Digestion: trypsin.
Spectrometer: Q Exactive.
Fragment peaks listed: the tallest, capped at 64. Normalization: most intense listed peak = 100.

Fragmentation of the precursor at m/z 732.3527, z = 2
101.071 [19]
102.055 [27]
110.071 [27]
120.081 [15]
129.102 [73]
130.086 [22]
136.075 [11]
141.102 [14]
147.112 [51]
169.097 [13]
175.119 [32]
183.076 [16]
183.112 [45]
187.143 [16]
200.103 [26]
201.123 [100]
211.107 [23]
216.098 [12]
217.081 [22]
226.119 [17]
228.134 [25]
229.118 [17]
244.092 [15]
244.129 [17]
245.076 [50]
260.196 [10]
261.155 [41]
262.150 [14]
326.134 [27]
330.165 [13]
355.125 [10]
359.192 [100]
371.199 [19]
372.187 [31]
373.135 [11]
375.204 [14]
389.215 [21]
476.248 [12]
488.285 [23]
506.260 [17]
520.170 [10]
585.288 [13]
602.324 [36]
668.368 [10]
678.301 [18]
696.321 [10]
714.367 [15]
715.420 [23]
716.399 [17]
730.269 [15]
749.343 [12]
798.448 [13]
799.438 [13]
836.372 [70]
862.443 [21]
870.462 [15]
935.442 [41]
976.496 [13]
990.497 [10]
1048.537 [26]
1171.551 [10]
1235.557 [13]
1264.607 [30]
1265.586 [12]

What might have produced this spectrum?
AQSELVSASDEATR (99%)

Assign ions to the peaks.
836.37 [y8]; 935.44 [y9]; 175.12 [y1]; 1264.61 [y12]; 102.06 [Imm-E]; 200.10 [b2]; 1048.54 [y10]; 101.07 [Imm-Q]; 678.30 [y6]; 183.08 [b2-NH3]; 749.34 [y7]; 476.25 [y4]
Probably co-isolated: EVDEQM[+15.9949]LNVQNK, 2+, precursor 731.85. Ions: 147.11 [y1]; 229.12 [b2]; 261.16 [y2]; 389.22 [y3]; 488.29 [y4]; 602.32 [y5]; 862.44 [y7]; 990.50 [y8]